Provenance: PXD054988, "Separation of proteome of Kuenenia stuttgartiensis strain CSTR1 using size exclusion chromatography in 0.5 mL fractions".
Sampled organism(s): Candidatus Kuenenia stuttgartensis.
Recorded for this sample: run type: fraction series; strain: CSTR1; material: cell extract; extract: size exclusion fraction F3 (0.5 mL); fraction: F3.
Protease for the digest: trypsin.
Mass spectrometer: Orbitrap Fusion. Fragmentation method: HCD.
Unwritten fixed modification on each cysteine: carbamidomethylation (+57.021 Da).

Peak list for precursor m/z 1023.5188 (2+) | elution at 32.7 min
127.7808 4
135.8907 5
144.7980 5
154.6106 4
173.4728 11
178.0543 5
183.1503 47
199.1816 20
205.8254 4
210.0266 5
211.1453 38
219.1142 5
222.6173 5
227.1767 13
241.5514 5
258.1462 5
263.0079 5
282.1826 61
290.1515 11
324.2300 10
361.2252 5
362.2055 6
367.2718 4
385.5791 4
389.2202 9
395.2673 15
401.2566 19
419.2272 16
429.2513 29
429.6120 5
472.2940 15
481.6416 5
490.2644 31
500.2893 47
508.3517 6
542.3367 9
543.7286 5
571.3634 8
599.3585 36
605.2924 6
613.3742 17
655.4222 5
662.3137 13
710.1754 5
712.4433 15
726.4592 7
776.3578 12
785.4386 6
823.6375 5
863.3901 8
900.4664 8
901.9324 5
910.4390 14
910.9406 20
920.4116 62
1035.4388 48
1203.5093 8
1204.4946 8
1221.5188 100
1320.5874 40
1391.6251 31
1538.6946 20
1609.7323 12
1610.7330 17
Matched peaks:
362.2055,y3
419.2272,y4
490.2644,y5
605.2924,y6
662.3137,y7
776.3578,y8
863.3901,y9
920.4116,y10
1035.4388,y11
1221.5188,y12
1320.5874,y13
1391.6251,y14
1538.6946,y15
1609.7323,y16
910.4390,y18 2+
227.1767,b2
324.2300,b3
508.3517,b5
655.4222,b6
726.4592,b7
258.1462,y2-NH3
1203.5093,y12-H2O
1204.4946,y12-NH3
901.9324,y18-NH3 2+
199.1816,a2
183.1503,IP-CO internal
211.1453,IP internal
219.1142,AF internal
282.1826,PIA internal
290.1515,AFA internal
389.2202,AFAV internal
395.2673,IPIA internal
429.2513,PIAF internal
500.2893,PIAFA internal
599.3585,PIAFAV internal
910.9406,y18 2+ 13C
1610.7330,y16 13C
Best hit: LIPIAFAVWDGSNGDAGSQK (near certain, 99%)
Formula: C92H140N24O29; Precursor error: +0.6 ppm; Matched intensity: 81%; Bond coverage: 16 of 19; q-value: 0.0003; Order not fixed by the main ion series: S18-K20